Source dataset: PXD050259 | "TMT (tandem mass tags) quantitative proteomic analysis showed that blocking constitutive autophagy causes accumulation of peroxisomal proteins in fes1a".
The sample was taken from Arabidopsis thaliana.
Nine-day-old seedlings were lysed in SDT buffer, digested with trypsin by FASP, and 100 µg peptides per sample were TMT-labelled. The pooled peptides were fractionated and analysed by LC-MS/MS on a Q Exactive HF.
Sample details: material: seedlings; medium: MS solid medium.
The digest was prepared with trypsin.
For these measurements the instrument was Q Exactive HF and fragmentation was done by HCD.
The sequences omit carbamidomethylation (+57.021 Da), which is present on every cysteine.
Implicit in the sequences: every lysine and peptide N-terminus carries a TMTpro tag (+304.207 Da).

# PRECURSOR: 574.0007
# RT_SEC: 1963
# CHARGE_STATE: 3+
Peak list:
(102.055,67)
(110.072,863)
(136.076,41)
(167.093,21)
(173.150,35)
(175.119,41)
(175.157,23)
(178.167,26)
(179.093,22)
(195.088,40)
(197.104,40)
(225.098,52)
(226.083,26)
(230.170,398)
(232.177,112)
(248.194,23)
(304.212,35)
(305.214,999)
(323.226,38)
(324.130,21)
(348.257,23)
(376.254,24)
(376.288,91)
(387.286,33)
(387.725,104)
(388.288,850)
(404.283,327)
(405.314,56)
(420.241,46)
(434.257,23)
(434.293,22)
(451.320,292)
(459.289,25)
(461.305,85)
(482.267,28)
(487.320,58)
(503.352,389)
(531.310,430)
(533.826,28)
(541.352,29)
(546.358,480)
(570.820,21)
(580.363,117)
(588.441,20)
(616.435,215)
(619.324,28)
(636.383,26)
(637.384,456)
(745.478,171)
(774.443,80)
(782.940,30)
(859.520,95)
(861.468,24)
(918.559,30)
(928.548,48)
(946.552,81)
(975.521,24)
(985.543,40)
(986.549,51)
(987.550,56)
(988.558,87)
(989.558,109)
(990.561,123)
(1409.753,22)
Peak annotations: 102.055 [Imm-E] | 110.072 [Imm-H] | 167.093 [int(HG-CO)] | 195.088 [int(HG)] | 197.104 [int(SH-CO)] | 225.098 [int(SH)] | 305.214 [intact tag] | 324.130 [int(HGE)] | 376.288 [a1] | 387.725 [y4^2] | 404.283 [b1] | 434.293 [y1-NH3] | 451.320 [y1] | 503.352 [b2] | 570.820 [b8^2] | 580.363 [y2] | 588.441 [a3] | 616.435 [b3] | 637.384 [y3] | 745.478 [b4] | 774.443 [y4] | 859.520 [b5] | 861.468 [y5] | 918.559 [a6] | 928.548 [b6-H2O] | 946.552 [b6] | 975.521 [y6]
Rank 1: VVIENSHGEK, 0.99
PTMs: only the fixed ones | Calculated monoisotopic mass: 1718.9812 Da | Precursor mass error: -0.6 ppm | Matched intensity: 57% | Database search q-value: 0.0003 | Observed mass: 1718.980 Da | Residues whose order the peaks leave open: none